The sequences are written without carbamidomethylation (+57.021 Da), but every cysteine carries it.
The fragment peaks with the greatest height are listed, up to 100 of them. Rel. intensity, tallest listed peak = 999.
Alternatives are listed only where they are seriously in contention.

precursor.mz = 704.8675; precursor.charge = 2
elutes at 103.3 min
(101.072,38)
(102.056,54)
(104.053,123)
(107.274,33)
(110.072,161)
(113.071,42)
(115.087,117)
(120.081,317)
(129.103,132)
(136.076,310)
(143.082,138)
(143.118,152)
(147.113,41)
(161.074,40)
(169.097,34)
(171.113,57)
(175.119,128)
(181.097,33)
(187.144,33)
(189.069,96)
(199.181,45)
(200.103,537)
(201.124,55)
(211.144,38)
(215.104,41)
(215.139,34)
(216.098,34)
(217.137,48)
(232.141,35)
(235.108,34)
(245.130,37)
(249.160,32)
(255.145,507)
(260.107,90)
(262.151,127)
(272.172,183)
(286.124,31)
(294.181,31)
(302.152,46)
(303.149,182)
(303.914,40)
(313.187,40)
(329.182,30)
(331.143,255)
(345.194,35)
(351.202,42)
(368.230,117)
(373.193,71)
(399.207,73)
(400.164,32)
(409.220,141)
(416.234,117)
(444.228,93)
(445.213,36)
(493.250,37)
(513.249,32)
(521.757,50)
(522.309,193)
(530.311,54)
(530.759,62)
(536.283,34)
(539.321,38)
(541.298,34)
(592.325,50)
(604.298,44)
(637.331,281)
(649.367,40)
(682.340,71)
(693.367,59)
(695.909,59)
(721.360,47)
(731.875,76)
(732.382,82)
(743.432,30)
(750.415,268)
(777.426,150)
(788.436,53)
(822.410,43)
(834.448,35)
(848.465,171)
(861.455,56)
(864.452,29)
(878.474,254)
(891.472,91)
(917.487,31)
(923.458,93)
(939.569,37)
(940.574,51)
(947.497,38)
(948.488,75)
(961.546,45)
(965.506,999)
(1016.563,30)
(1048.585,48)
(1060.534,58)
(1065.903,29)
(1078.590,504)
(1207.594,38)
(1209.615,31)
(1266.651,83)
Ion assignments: y1+ +R at 175.119, y2+ +S at 262.151, y3+ +F at 409.220, y4+ +L at 522.309, y5+ +D at 637.331, y6+ +L at 750.415, y7+ +Q at 878.474, y8+ +S at 965.506, y9+ +L at 1078.590, y11+ +GM at 1266.651, b2+ +AA at 143.082, b3+ +G at 200.103, b4+ +M at 331.143, b5+ +L at 444.228, y7-NH3+ at 861.455, y8-H2O+ at 947.497, y8-NH3+ at 948.488, b6-H2O+ at 513.249, a2+ at 115.087, a4+ at 303.149, a5+ at 416.234, GM-CO internal at 161.074, GM internal at 189.069, LS internal at 201.124, SQ internal at 216.098, ML-CO internal at 217.137, FS internal at 235.108, ML internal at 245.130, AGM internal at 260.107, GML internal at 302.152, LSQ internal at 329.182, AGML internal at 373.193, immonium Q at 101.072, immonium M at 104.053, immonium F at 120.081
Match: AAGMLSQLDLFSR
Confidence: 99%
PTMs: none
Elemental formula: C61H101N17O19S
Calculated mass: 1407.7180 Da
Error: +1.7 ppm
Intensity explained: 56%
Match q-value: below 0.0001
Organism: Mus musculus
Observed mass: 1407.720 Da
Stretches of unproven order: none
Likely co-fragmented peptide: VDFSLAGALNAGFK, charge 2, m/z 705.38; its peaks: y1+ at 147.113, b2+ at 215.104, y2+ at 294.181, y3+ at 351.202, y5+ at 536.283, y6+ at 649.367, y8+ at 777.426, y9+ at 848.465, y10+ at 961.546, y11+ at 1048.585

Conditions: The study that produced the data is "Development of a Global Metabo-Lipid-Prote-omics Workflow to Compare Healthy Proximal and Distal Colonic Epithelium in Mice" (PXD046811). This sample is of Mus musculus origin. Sample conditions: genotype: wild type; health: healthy. For digestion, trypsin was used. The instrument in this experiment was Q Exactive HF-X; ions were fragmented by HCD.